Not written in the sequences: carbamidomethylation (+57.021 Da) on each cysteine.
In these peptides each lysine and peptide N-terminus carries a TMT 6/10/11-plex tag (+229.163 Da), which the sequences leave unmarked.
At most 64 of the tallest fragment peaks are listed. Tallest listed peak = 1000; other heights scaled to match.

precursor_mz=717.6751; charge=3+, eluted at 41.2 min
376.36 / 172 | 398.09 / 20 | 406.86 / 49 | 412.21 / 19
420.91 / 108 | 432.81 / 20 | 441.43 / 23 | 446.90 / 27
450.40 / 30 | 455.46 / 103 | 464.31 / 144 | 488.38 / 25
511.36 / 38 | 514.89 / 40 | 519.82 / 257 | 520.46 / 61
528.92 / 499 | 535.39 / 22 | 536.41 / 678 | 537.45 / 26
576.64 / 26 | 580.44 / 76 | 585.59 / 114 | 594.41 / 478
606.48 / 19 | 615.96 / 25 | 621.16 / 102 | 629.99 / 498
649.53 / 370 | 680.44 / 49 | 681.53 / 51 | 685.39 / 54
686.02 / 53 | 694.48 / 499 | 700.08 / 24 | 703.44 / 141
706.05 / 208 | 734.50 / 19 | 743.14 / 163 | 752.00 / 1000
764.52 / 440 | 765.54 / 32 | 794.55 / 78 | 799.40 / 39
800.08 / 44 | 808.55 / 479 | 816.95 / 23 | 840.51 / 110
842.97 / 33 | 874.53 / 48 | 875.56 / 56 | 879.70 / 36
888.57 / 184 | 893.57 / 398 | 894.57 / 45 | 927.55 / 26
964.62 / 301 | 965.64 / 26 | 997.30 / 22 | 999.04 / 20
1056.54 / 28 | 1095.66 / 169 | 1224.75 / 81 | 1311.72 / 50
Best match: EETNHSEMAEDLCK (99%)
PTMs: only the fixed ones
Molecular formula: C82[13C]8H145N21[15N]2O33S2
Theoretical neutral mass: 2150.0026 Da
Error: +0.4 ppm
Explained intensity: 86%
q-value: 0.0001
Taxon: Homo sapiens
Observed mass: 2150.003 Da
Residues the ladder does not order: E1-E2, T3-N4
Ions assigned: 376.36 y1, 420.91 b5²⁺, 455.46 b6-H2O²⁺, 464.31 b6²⁺, 488.38 b2, 519.82 b7-H2O²⁺, 528.92 b7²⁺, 536.41 y2, 537.45 y2 M+1, 585.59 b8-H2O²⁺, 594.41 b8²⁺, 621.16 b9-H2O²⁺, 629.99 b9²⁺, 649.53 y3, 694.48 b10²⁺, 703.44 b4, 743.14 b11-H2O²⁺, 752.00 b11²⁺, 764.52 y4, 765.54 y4 M+1, 808.55 b12²⁺, 840.51 b5, 875.56 y5-H2O, 888.57 b13²⁺, 893.57 y5, 894.57 y5 M+1, 927.55 b6, 964.62 y6, 965.64 y6 M+1, 1056.54 b7, 1095.66 y7, 1224.75 y8, 1311.72 y9

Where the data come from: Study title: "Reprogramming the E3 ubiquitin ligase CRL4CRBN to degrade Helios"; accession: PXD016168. The sample was sourced from Homo sapiens. Sample conditions: run type: fraction series; strain: Jurkat; material: cells; health: T-cell acute lymphoblastic leukemia cell line; time: 4 hours; tmt channels: vehicle (DMSO) x3, ALV1 1 µM, ALV2 1 µM; fraction: 21. The protease here was trypsin. The fragmentation method was CID, and the measurements were made on Orbitrap Fusion Lumos. The fragment scans are low resolution (about ±0.5 m/z).